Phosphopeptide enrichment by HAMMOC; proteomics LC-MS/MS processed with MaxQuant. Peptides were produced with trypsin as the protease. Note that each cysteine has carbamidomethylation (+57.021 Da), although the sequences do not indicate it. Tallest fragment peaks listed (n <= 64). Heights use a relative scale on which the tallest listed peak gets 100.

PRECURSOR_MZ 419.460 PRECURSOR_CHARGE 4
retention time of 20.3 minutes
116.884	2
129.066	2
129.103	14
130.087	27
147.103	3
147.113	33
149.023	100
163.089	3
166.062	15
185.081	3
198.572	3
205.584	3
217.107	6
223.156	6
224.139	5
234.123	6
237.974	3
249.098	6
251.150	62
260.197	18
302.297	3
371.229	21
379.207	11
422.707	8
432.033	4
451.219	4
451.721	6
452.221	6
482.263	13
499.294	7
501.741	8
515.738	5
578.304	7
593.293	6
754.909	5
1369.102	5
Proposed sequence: LHQAQHEGEEQQLK
ID confidence: 99%
Modified residues: none
Calculated mass: 1673.8121 Da
Explained intensity: 49%
Observed mass: 1673.811 Da
Residues the ladder does not order: L1-H2, A4-Q5, H6-E7, E10-Q12
Identified fragments: 147.113 [y1] | 260.197 [y2] | 251.150 [b2] | 379.207 [b3] | 578.304 [b5] | 422.707 [b7^2] | 451.219 [b8^2] | 515.738 [b9^2] | 129.103 [y1-H2O] | 130.087 [y1-NH3] | 371.229 [y3-NH3] | 223.156 [a2]